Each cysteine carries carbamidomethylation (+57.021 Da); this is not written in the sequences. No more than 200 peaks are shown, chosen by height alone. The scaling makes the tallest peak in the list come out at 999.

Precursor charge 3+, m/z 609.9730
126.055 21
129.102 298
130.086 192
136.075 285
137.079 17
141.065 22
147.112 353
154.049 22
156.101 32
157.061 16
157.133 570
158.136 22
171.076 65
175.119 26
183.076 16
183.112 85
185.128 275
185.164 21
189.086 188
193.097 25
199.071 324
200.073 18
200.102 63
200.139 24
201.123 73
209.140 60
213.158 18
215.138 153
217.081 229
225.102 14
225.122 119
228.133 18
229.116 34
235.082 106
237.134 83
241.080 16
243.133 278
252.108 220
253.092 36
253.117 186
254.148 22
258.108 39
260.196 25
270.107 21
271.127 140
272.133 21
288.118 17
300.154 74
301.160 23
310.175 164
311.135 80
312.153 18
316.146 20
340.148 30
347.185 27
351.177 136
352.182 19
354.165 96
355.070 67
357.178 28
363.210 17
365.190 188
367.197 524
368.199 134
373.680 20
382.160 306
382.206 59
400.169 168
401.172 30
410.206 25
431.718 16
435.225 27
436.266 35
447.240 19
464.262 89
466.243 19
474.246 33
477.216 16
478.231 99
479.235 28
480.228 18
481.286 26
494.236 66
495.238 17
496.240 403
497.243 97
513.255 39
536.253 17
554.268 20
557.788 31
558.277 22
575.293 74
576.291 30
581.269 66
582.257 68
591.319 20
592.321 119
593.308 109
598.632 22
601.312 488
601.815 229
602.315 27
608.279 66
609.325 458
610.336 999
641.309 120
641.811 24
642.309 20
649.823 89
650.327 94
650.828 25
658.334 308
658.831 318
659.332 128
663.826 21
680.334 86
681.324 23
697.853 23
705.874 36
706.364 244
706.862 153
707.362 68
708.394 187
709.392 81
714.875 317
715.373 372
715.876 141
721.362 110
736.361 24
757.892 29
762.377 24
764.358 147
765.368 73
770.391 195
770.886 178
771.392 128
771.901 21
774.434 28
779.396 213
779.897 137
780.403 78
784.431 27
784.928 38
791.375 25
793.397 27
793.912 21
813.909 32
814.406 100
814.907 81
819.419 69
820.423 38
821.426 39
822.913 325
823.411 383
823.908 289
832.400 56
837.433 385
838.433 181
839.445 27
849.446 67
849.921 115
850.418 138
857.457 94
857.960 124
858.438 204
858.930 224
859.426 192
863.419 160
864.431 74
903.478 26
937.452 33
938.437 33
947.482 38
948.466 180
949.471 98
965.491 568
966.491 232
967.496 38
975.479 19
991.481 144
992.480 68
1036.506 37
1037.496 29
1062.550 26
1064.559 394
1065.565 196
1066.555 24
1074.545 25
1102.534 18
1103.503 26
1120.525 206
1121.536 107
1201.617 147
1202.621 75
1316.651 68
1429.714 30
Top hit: no confident match
Measured neutral mass: 1826.897 Da

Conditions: The sample originates from Homo sapiens. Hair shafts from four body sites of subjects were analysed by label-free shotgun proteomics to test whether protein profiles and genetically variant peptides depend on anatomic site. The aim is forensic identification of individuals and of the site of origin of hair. Digestion of the proteins employed trypsin. Instrument: Q Exactive; fragmentation: HCD.